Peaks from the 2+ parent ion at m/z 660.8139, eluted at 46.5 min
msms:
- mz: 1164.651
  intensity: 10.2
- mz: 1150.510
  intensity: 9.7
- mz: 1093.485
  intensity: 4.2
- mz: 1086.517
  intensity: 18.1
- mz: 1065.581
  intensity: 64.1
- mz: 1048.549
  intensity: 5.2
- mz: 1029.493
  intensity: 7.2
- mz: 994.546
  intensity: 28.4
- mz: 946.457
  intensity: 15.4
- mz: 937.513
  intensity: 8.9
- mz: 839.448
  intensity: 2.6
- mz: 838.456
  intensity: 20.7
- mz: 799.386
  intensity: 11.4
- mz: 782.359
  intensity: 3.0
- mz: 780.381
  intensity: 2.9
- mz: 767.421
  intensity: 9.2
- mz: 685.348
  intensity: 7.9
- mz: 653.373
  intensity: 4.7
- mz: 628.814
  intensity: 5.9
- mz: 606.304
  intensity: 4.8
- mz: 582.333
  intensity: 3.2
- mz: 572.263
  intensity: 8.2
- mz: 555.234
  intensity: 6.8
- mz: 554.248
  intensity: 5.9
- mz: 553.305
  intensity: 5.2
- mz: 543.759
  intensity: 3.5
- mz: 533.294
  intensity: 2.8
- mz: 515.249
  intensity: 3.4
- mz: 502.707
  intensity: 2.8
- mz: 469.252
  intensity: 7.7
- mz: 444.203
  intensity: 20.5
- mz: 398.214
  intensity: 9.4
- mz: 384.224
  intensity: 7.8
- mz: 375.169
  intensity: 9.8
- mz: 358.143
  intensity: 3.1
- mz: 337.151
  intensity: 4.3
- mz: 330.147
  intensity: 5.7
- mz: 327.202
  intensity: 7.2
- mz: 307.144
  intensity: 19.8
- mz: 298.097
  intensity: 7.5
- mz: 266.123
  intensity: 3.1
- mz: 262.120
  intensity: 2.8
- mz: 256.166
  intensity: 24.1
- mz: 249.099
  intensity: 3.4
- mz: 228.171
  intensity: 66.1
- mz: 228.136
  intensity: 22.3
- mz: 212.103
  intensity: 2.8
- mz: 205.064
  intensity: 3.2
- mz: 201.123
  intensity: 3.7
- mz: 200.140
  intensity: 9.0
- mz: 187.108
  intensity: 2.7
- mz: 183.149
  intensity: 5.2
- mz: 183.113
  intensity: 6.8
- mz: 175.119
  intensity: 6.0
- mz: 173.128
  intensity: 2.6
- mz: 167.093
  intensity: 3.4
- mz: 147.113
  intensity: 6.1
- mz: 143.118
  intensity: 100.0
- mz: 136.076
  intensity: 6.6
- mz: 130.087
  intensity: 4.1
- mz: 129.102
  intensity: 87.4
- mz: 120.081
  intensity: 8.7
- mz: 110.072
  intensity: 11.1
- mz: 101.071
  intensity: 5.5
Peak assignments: y1 (147.113), y2 (307.144), y3 (444.203), y4 (572.263), y5 (685.348), y6 (799.386), y7 (946.457), y8 (1093.485), y9 (1150.510), b2 (228.136), b3 (375.169), y1-H2O (129.102), y1-NH3 (130.087), y4-H2O (554.248), y4-NH3 (555.234), y6-NH3 (782.359), y8-CH4SO (1029.493), y9-CH4SO (1086.517), a1 (143.118), a2 (200.140), prec-CH4SO++ (628.814), Q immonium (101.071), H immonium (110.072), F immonium (120.081)
Shortlist:
1. (+57.02)-LGM(+15.99)FNIQHC(+57.02)K, 0.85
2. none of these, 0.15
Modifications: carbamidomethylation on the N-terminus, oxidation on M3 and carbamidomethylation on C9; Chemical formula: C56H89N17O16S2; Precursor mass error: +1.4 ppm; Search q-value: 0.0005; From protein: Alpha-1-antitrypsin (SERPINA1, P01009); Residues the ladder does not order: none

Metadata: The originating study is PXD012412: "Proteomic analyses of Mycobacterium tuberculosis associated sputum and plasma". The study's record names Mycobacterium tuberculosis and Homo sapiens. Sample details: extract: FASP tryptic digest. For digestion, trypsin was used. Mass spectrometer Q Exactive, fragmentation HCD.